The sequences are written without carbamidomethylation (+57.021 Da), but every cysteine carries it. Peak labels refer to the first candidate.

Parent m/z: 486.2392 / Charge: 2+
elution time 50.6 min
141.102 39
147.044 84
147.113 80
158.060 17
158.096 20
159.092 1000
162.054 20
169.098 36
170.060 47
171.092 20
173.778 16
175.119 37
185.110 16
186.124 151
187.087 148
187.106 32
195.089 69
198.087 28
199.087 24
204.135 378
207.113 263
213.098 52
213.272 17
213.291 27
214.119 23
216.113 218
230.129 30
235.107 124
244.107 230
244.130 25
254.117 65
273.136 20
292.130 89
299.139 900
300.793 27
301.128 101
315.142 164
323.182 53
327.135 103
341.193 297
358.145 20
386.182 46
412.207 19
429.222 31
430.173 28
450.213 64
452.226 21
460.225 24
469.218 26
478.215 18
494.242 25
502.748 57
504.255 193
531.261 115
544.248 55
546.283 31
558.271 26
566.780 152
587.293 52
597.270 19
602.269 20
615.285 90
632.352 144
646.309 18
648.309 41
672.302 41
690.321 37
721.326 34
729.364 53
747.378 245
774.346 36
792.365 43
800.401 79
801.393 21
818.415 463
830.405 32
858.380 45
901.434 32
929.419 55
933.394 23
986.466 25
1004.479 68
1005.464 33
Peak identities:
mz,ion
147.11,y1
301.13,b2
358.15,b3
544.25,b5
273.14,a2
159.09,imm(W)
Interpretation: WNGSVHGSK
Certainty: high
PTMs: none; Elemental formula: C42H62N14O13; Calculated monoisotopic mass: 970.4621 Da; Error: +1.8 ppm; Protein's organism: Rattus norvegicus; Stretches of unproven order: W1-N2, S4-V5, H6-S8
Probable second peptide in the scan: YYAGWADKYHGK/3 at m/z 486.90, with y2 204.14, b2 327.14, y3 341.19, y4 504.26, y5 632.35, y6 747.38, y7 818.42

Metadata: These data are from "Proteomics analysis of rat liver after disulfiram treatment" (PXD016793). The sample was obtained from Rattus norvegicus. Experimental condition: strain: Sprague-Dawley; material: liver; treatment: disulfiram; dose: 100 mg/kg body weight; medium: standard diet; time: 12 weeks. Digestion enzyme: trypsin. The instrument was Q Exactive, and the fragmentation method was HCD.